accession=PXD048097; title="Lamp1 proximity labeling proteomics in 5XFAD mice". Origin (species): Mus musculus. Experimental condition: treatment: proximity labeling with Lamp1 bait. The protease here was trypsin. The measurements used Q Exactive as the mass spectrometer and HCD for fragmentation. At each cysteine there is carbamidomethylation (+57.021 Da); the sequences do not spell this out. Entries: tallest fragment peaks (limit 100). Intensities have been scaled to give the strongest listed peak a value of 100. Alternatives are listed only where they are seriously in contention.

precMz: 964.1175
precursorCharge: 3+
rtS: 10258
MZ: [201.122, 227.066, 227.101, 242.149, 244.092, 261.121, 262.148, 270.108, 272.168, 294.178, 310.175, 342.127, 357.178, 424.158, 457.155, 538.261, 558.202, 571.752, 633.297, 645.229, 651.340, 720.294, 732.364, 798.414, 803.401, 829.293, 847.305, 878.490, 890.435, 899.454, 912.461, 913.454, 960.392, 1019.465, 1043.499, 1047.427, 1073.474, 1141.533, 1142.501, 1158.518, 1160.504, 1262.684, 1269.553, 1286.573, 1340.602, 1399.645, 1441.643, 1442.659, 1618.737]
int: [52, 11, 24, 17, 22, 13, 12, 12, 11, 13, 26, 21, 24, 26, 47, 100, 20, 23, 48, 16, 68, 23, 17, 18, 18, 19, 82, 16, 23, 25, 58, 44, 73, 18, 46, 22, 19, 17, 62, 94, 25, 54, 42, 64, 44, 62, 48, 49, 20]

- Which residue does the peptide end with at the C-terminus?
  Residue: lysine (K).

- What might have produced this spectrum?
  SLPEDDTSMAILSMLQDMNFINNYK (firm)

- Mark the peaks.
  201.122 b2; 227.101 int PE; 242.149 int LQ; 244.092 int QD; 261.121 y4-NH3++; 310.175 y2; 342.127 int PED; 357.178 int LQD; 457.155 int PEDD; 538.261 y4; 558.202 int PEDDT; 645.229 int PEDDTS; 651.340 y5; 798.414 y6; 912.461 y7; 913.454 y15-H2O++; 1043.499 y8; 1047.427 b10; 1142.501 b11-H2O; 1158.518 y9; 1160.504 b11; 1269.553 y10-NH3; 1286.573 y10; 1399.645 y11

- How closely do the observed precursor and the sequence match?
  Expected m/z 964.1151; deviation +2.5 ppm.